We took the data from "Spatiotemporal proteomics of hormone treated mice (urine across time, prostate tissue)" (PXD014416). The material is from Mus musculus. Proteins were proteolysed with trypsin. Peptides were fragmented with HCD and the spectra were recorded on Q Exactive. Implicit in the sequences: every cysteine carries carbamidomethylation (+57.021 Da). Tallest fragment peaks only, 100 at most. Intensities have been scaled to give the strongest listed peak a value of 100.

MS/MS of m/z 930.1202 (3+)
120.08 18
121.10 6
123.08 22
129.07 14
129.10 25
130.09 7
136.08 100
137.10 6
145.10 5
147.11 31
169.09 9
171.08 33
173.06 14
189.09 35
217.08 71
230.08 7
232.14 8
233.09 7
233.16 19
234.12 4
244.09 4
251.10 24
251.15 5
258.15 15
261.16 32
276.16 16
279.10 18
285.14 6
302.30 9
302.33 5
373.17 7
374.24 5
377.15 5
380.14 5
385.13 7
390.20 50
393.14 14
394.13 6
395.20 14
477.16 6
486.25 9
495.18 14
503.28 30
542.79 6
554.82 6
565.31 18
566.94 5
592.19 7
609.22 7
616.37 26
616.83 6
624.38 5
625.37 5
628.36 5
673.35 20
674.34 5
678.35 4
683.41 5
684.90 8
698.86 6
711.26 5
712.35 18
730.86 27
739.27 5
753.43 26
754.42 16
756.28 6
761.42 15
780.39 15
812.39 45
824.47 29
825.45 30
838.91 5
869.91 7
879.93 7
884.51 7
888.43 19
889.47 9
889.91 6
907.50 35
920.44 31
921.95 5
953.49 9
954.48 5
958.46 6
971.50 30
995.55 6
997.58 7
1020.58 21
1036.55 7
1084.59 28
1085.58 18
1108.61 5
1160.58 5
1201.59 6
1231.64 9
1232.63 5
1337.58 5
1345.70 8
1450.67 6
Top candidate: FNTFTIPKTDYDNFLM(ox)AHLINEK
Conf.: 90%
PTMs: oxidation on M16
Chemical formula: C128H190N30O38S
Calculated mass: 2787.3578 Da
Cleavages seen: 15 of 22
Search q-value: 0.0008
Peptide ends: one end was not made by the enzyme
Peak assignments:
y1: 147.11
y2: 276.16
y3: 390.20
y4: 503.28
y5: 616.37
y6: 753.43
y7: 824.47
y8: 971.50
y8++: 486.25
y9: 1084.59
y9++: 542.79
y10: 1231.64
y11: 1345.70
y11++: 673.35
y12++: 730.86
y13++: 812.39
y14++: 869.91
y15++: 920.44
y1-H2O: 129.10
y1-NH3: 130.09
y2-H2O: 258.15
y3-NH3: 373.17
y8-CH4SO: 907.50
y8-H2O: 953.49
y8-NH3: 954.48
y9-CH4SO: 1020.58
y12-CH4SO++: 698.86
y13-CH4SO++: 780.39
y15-CH4SO++: 888.43
a2: 234.12
internal TD-CO: 189.09
internal TD: 217.08
internal DN: 230.08
internal FL-CO: 233.16
internal NE: 244.09
internal DY-CO: 251.10
internal HL: 251.15
internal FL: 261.16
internal DY: 279.10
internal DNF: 377.15
internal TDY: 380.14
internal YDN: 393.14
internal DYD: 394.13
imm(F): 120.08
imm(Y): 136.08